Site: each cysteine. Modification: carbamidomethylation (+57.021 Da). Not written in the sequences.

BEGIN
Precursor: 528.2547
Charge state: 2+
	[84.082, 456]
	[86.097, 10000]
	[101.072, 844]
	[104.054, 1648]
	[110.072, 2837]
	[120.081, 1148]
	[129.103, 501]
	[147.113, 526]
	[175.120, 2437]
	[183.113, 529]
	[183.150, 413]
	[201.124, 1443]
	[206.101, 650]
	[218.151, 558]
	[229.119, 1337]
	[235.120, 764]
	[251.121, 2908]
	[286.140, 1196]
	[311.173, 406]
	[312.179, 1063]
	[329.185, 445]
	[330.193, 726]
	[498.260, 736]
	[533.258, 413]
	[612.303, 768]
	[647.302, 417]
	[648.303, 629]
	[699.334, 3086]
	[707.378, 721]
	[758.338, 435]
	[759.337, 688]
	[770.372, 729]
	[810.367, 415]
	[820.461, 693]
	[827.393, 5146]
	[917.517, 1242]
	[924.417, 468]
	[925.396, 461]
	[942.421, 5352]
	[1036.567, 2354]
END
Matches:
* IDGASNWHR: 0.99
Molecular formula: C45H66N16O14; Calculated mass: 1054.4944 Da; Cleavages seen: 8 of 8; From protein: Aminopeptidase N (pepN1, A0ABY3YV62); Location: 138-146; Precursor neutral mass: 1054.495 Da; Stretches of unproven order: none
Interpreted peaks:
immonium L/I 86.10
y8 942.42
y7 827.39
y5 699.33
immonium H 110.07
y1 175.12
a2 201.12
b2 229.12
b3 286.14
y2 312.18
y4 612.30
y3 498.26
y6 770.37
y8-H2O 924.42
y8-NH3 925.40
y7-NH3 810.37

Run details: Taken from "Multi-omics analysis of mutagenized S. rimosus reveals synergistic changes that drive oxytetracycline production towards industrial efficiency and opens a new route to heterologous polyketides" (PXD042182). Taxon: Streptomyces rimosus subsp. rimosus. Glass-bead lysis in ammonium bicarbonate, trifluoroethanol, DTT/iodoacetamide, trypsin digestion, SepPak cleanup; nanoLC C18 67 min gradient on Q Exactive Plus, data-dependent top 10 HCD; MaxQuant label-free quantification. Protein cleavage by trypsin. The peak lists were processed by MaxQuant, which moves fragments of known charge to their 1+ m/z.